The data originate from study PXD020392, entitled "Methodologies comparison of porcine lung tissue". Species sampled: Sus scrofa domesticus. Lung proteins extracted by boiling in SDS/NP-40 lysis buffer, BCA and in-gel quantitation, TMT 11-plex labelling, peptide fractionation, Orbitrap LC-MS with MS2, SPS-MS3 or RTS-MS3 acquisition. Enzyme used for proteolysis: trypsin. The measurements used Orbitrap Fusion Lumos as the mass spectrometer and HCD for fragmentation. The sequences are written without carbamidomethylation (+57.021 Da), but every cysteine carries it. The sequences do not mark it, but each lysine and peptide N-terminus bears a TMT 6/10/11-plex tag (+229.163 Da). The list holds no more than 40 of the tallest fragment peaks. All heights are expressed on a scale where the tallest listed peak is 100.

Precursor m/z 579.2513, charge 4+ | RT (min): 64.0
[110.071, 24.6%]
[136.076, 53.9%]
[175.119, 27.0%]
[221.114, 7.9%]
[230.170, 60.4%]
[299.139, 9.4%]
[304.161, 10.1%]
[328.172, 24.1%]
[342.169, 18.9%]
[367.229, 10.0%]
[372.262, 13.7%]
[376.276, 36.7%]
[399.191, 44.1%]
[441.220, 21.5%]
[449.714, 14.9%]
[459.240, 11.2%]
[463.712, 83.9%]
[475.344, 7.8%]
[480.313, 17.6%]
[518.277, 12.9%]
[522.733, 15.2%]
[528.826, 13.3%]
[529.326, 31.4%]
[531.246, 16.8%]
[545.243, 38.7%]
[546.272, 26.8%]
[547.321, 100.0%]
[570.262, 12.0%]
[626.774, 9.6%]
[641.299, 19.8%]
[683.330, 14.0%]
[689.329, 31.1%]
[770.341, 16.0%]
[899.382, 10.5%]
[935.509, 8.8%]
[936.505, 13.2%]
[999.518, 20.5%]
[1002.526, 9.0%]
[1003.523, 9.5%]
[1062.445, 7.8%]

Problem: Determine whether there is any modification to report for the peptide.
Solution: No, none.

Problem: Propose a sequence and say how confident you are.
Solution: DNSHNEYYYEEAEHER
Posterior probability: 0.99
Lower-ranked matches: none

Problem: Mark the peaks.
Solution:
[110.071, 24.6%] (H immonium)
[136.076, 53.9%] (Y immonium)
[175.119, 27.0%] (y1)
[221.114, 7.9%] (y3++)
[230.170, 60.4%] (tag ion)
[299.139, 9.4%] (unassigned)
[304.161, 10.1%] (y2)
[328.172, 24.1%] (unassigned)
[342.169, 18.9%] (b4++)
[367.229, 10.0%] (unassigned)
[372.262, 13.7%] (unassigned)
[376.276, 36.7%] (unassigned)
[399.191, 44.1%] (b5++)
[441.220, 21.5%] (y3)
[449.714, 14.9%] (unassigned)
[459.240, 11.2%] (b2)
[463.712, 83.9%] (b6++)
[475.344, 7.8%] (unassigned)
[480.313, 17.6%] (unassigned)
[518.277, 12.9%] (a3)
[522.733, 15.2%] (unassigned)
[528.826, 13.3%] (unassigned)
[529.326, 31.4%] (unassigned)
[531.246, 16.8%] (unassigned)
[545.243, 38.7%] (b7++)
[546.272, 26.8%] (b3)
[547.321, 100.0%] (unassigned)
[570.262, 12.0%] (y4)
[626.774, 9.6%] (b8++)
[641.299, 19.8%] (y5)
[683.330, 14.0%] (b4)
[689.329, 31.1%] (unassigned)
[770.341, 16.0%] (y6)
[899.382, 10.5%] (y7)
[935.509, 8.8%] (unassigned)
[936.505, 13.2%] (unassigned)
[999.518, 20.5%] (unassigned)
[1002.526, 9.0%] (unassigned)
[1003.523, 9.5%] (unassigned)
[1062.445, 7.8%] (y8)

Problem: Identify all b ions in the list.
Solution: b2, b3, b4, b5, b6, b7 and b8.

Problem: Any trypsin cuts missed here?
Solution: No, none.

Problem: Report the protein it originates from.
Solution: Vang-like protein (VANGL2, A0A8D0QG10), residues 335 to 350.